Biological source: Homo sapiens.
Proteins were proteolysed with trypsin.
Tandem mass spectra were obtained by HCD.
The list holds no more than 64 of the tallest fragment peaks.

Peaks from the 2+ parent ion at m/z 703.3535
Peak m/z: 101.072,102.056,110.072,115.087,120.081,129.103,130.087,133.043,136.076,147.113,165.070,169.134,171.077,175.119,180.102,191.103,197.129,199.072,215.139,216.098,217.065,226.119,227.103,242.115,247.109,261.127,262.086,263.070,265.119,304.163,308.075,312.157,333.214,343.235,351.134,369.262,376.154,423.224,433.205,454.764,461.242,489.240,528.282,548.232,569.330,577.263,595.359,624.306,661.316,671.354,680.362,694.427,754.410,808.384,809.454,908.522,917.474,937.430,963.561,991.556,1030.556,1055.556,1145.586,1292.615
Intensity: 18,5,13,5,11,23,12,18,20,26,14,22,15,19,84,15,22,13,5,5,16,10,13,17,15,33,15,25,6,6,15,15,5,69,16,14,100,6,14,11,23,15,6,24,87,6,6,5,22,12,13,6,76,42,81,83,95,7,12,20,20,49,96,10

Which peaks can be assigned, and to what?
101.072 -> imm(Q); 102.056 -> imm(E); 129.103 -> y_1-H2O; 130.087 -> y_1-NH3; 136.076 -> imm(Y); 147.113 -> y_1; 197.129 -> b_2-CH4SO; 226.119 -> internal-QP; 227.103 -> internal-PE; 261.127 -> b_2; 263.070 -> internal-M[Oxidation]D; 312.157 -> b_3-CH4SO; 343.235 -> y_3; 376.154 -> b_3; 423.224 -> internal-PEPV; 461.242 -> a_4; 489.240 -> b_4; 569.330 -> y_5; 671.354 -> precursor-CH4SO++; 680.362 -> y_6-NH3; 754.410 -> y_7; 917.474 -> y_8; 1030.556 -> y_9; 1145.586 -> y_10; 1292.615 -> y_11

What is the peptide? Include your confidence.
{"IM[Oxidation]DLYGQPEPVK": "high, 90%"}

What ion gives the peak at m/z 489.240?
Ion: b_4. m/z: 489.240. Corresponds to the first 4 residues (IMDL), charge 1+.

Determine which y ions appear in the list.
y1, y3, y5, y7, y8, y9, y10 and y11.

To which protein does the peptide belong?
Interleukin-36 gamma (IL36G, Q9NZH8), residues 104 to 115.